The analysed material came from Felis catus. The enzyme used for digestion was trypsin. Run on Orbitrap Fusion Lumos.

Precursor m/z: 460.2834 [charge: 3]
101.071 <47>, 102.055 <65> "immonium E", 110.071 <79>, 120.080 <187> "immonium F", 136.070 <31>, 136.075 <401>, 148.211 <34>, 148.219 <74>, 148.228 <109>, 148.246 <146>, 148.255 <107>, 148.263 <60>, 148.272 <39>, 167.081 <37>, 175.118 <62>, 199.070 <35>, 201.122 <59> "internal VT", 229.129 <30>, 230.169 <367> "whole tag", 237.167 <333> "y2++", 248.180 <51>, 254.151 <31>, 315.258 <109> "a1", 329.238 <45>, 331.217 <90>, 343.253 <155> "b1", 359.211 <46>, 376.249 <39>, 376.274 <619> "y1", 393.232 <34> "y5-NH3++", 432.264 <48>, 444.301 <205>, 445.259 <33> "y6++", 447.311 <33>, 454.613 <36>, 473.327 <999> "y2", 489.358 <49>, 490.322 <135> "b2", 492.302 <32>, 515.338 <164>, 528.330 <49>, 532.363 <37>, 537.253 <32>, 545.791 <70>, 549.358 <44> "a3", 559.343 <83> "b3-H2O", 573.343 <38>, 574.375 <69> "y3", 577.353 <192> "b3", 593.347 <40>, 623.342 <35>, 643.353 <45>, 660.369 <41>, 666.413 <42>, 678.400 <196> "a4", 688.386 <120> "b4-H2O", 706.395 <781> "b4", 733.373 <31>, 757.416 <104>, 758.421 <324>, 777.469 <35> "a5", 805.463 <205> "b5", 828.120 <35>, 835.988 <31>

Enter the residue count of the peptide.
Residue count: 8.

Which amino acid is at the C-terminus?
The residue is lysine (K).

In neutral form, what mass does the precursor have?
Neutral mass = 3 × (m/z − 1.00728) = 1377.828 Da.

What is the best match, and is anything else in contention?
{"(+229.16)-IFSEVTPK(+229.16)": "99%"}

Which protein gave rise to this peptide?
NAD-dependent protein deacetylase sirtuin-2 (SIRT2, A0ABI8A887), residues 257 to 264.

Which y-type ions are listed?
y1, y2, y3 and y6.

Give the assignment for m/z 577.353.
The ion observed at m/z 577.353 is b3. It represents the first 3 residues (IFS), charge 1+.